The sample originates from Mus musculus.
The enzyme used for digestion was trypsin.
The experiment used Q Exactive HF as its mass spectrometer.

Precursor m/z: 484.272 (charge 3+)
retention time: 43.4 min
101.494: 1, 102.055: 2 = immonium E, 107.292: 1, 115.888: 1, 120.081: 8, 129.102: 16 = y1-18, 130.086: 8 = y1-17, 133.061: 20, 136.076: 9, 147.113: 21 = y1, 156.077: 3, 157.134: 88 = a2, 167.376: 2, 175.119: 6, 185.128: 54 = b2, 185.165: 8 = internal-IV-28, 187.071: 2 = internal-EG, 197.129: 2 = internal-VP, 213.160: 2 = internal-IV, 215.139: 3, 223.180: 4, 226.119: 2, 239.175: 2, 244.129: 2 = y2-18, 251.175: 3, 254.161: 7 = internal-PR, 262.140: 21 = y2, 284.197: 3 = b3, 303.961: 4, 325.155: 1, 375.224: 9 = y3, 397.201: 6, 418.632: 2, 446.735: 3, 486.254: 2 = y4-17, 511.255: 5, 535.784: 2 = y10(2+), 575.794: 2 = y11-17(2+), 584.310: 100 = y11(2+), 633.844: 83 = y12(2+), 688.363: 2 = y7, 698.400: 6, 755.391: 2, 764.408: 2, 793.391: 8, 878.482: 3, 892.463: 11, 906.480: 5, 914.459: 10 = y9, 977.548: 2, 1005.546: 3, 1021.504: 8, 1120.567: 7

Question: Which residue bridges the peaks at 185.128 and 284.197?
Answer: The interval measures 99.069 and matches valine (V), residue mass 99.068.

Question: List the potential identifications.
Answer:
* AIVPRPEGGAQLDK: firm

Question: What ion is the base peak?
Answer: m/z 584.310 is y11(2+): the last 11 residues (PRPEGGAQLDK), charge 2+.

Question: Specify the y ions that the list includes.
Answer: y1, y2, y3, y7, y9, y10, y11 and y12.

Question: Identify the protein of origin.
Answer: Rho GTPase-activating protein 10 (Arhgap10, Q6Y5D8), residues 380 to 393.